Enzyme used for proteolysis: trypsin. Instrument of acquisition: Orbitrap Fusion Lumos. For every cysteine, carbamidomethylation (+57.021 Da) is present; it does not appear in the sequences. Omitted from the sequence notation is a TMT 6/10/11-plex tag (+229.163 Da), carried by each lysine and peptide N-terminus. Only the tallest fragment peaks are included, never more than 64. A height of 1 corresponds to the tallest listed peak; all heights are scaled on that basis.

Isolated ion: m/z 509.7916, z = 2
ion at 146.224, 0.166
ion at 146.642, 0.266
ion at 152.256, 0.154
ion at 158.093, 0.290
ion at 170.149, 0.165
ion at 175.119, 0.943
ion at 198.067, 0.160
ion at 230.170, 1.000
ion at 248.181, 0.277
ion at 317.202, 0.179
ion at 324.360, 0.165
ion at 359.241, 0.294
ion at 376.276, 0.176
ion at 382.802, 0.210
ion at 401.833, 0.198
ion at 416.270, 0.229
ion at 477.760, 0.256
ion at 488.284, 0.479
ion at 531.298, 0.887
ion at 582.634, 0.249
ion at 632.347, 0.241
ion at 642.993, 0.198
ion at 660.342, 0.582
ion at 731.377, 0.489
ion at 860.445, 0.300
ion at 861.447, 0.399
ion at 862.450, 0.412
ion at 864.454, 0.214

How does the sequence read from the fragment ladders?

The precursor ion (m/z 509.7916, charge 2+) has a neutral mass of 1017.569 Da.

y ions, from the C-terminus, starting at water plus a proton (19.018):
y1 175.119: +156.101 = R
y3 359.241: +184.122 = a gap that could be A + L/I
y4 488.284: +129.043 = E
MH+ exceeds the last y ion by 530.29, corresponding to a stretch that the mass alone does not identify

b series read N-terminus first; origin at a proton (1.007):
b1 317.202: +316.195 = S with the terminal +229.16
b2 416.270: +99.068 = V
b3 531.298: +115.028 = D
b4 660.342: +129.044 = E
b5 731.377: +71.035 = A
MH+ less water exceeds the last b ion by 269.19, corresponding to a gap that could be L/I + R

Across the two ladders, b 731.377 to the complement of y 175.119: 113.09 = L/I

Match: SVDEALR, calculated mass 1017.566 Da. Telling L from I takes more than these masses.

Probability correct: 0.99
Assignments:
230.170	cleaved tag
175.119	y1
531.298	b3
660.342	b4
731.377	b5
488.284	y4
359.241	y3
158.093	y1-NH3
632.347	a4
416.270	b2
317.202	b1